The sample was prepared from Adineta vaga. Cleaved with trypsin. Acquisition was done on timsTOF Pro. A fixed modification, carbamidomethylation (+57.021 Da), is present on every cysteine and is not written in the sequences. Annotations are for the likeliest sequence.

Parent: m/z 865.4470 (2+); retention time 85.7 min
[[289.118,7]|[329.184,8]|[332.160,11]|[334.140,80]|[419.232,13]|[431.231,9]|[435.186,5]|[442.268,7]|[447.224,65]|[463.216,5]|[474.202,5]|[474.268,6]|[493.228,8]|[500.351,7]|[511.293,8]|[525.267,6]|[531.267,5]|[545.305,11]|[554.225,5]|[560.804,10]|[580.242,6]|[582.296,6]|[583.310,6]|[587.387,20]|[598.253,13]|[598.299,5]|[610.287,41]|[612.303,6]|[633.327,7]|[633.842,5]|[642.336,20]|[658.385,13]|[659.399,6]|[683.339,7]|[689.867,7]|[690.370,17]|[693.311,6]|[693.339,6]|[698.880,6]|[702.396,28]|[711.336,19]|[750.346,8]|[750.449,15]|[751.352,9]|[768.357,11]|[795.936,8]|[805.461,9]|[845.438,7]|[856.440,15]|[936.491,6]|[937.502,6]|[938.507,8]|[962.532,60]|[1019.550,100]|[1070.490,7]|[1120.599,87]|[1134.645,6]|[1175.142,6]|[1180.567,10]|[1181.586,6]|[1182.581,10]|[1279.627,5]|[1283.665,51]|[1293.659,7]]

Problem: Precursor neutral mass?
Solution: The calculation (m/z − 1.00728) × 2 returns 1728.879 Da.

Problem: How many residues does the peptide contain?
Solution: 15 residues in total.

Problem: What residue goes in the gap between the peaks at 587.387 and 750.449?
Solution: For a gap of 163.062, the match is tyrosine (Y), with residue mass 163.063.

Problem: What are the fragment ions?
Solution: b3+ 334.14; a4+ 419.23; b4+ 447.22; y4+ 500.35; FIYT internal 525.27; y10++ 560.80; a5+ 582.30; y5+ 587.39; b5+ 610.29; y11-H2O++ 633.33; y11++ 642.34; a6+ 683.34; y12-H2O++ 689.87; y12-NH3++ 690.37; y12++ 698.88; b6+ 711.34; b7-H2O+ 750.35; y6+ 750.45; b7+ 768.36; p-H2O++ 856.44; y8+ 962.53; y9+ 1019.55; y10+ 1120.60; y11+ 1283.67

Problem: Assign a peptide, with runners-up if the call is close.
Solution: DAFIYTGPDYSVLLR
Confidence: confident, 99%
Alternative assignments: none close

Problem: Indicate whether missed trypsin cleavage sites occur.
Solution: None were missed.

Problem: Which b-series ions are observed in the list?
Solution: b3, b4, b5, b6 and b7.

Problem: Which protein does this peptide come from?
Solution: Nucleoporin Nup133/Nup155-like N-terminal domain-containing protein (EDS130_LOCUS3596, A0A813R3C1, Adineta ricciae), residues 374 to 388 (other genes whose proteins hold it: 7).